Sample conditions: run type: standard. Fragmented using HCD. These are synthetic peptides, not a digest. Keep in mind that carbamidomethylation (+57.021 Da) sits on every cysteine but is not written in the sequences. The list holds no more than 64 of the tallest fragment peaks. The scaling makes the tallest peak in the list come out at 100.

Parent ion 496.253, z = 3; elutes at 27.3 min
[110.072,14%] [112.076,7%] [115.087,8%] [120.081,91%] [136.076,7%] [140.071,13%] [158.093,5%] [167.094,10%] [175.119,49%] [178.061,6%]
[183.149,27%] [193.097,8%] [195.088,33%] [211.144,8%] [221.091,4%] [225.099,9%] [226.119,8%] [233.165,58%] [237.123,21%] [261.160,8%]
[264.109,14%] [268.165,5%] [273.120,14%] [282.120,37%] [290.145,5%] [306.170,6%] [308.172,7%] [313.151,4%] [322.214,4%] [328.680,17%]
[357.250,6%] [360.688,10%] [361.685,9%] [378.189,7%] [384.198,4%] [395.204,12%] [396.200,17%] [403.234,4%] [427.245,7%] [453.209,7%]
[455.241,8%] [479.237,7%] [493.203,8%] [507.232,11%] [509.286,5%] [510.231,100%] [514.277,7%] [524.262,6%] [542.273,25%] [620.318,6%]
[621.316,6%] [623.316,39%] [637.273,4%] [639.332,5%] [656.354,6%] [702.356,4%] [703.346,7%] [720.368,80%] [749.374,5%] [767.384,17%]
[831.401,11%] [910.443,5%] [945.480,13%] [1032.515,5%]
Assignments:
- immonium H, 110.07
- immonium F, 120.08
- immonium Y, 136.08
- y(1)-NH3, 158.09
- internal-GH-CO, 167.09
- y(1), 175.12
- internal-PL-CO, 183.15
- internal-GY-CO, 193.10
- internal-GH, 195.09
- internal-PL, 211.14
- internal-GY, 221.09
- internal-HS, 225.10
- internal-PQ, 226.12
- a(2), 233.17
- b(2), 261.16
- internal-GHS-H2O, 264.11
- internal-PLG, 268.17
- y(2)-NH3, 273.12
- internal-GHS, 282.12
- y(2), 290.15
- internal-IGH, 308.17
- internal-SPQ, 313.15
- y(6)^2, 360.69
- b(7)^2, 384.20
- internal-IGHS, 395.20
- a(4), 427.25
- y(3), 453.21
- b(4), 455.24
- y(4)-NH3, 493.20
- y(4), 510.23
- a(5), 514.28
- b(5)-H2O, 524.26
- b(5), 542.27
- b(6)-H2O, 621.32
- y(5), 623.32
- b(6), 639.33
- y(6)-H2O, 702.36
- y(6)-NH3, 703.35
- y(6), 720.37
- b(7)-H2O, 749.37
- b(7), 767.38
- y(7)-NH3, 831.40
- y(8), 945.48
- y(9), 1032.52
Best hit: FIGHSPQPLGYDR (secure, 99%)
PTMs: none; Bond coverage: 10 of 12; Observed mass: 1485.737 Da; Order not fixed by the main ion series: F1-I2, G3-H4